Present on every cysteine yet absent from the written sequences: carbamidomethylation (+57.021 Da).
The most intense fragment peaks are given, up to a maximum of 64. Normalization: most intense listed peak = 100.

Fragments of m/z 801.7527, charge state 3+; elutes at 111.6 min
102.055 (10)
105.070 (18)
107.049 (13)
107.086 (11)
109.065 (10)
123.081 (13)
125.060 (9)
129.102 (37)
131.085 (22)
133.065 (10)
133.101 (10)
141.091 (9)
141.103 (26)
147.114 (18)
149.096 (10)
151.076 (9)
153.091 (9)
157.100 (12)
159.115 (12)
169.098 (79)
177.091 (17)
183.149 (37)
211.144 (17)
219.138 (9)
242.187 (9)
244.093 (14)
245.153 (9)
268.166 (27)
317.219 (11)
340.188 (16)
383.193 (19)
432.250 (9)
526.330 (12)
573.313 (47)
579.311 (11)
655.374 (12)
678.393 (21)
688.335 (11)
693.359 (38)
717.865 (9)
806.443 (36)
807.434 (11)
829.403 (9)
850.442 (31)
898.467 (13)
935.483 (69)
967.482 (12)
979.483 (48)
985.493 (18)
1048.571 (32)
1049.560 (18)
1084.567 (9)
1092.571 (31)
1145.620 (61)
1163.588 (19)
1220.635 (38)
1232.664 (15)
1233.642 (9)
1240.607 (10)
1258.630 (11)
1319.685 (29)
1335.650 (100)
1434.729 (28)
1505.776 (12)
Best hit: LKNAVQ[Deamidated]NESVSSPIELNFDAVK
Confidence in the match: low
Other contenders: LKN[Deamidated]AVQNESVSSPIELNFDAVK (very low); LKNAVQN[Deamidated]ESVSSPIELNFDAVK (very low)
Taxon: Saccharomyces cerevisiae | Measured neutral mass: 2402.236 Da
Identified fragments, taking the likeliest candidate:
- y1, 147.114
- y3, 317.219
- y3++, 159.115
- y4, 432.250
- y5, 579.311
- y6, 693.359
- y7, 806.443
- y8, 935.483
- y9, 1048.571
- y10, 1145.620
- y10++, 573.313
- y11, 1232.664
- y12, 1319.685
- y14, 1505.776
- b2, 242.187
- b5, 526.330
- b6, 655.374
- b8, 898.467
- b9, 985.493
- b10, 1084.567
- b12, 1258.630
- y1-H2O, 129.102
- b9-H2O, 967.482
- b12-H2O, 1240.607
- internal-PIE, 340.188
- imm(E), 102.055

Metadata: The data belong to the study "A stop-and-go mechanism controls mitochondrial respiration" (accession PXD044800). The sample was sourced from Saccharomyces cerevisiae. Sample details: material: mitochondria. Proteins were cut into peptides with trypsin. The instrument used was Orbitrap Exploris 480.